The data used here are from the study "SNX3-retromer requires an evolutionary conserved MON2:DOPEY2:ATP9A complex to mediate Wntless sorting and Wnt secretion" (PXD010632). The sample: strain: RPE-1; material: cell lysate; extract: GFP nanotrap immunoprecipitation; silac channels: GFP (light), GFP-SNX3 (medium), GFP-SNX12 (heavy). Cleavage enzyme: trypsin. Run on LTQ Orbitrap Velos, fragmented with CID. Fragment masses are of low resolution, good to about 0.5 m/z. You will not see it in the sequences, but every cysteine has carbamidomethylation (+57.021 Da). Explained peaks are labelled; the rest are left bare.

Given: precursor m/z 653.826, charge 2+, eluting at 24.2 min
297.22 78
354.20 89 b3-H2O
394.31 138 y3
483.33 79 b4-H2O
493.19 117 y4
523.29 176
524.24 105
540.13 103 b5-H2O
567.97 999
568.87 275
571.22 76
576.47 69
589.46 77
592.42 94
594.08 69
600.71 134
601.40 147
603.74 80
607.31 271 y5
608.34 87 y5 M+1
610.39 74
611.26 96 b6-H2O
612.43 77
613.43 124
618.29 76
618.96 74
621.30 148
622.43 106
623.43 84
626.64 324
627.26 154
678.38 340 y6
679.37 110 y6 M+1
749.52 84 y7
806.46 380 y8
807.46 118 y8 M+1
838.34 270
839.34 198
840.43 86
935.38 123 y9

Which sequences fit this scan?
ENQEGAANVNVR(+6.02)
Probability: 99%

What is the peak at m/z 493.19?
The peak at m/z 493.19 belongs to y4, i.e. the last 4 residues (VNVR), charge 1+.

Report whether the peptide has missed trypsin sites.
No site was missed.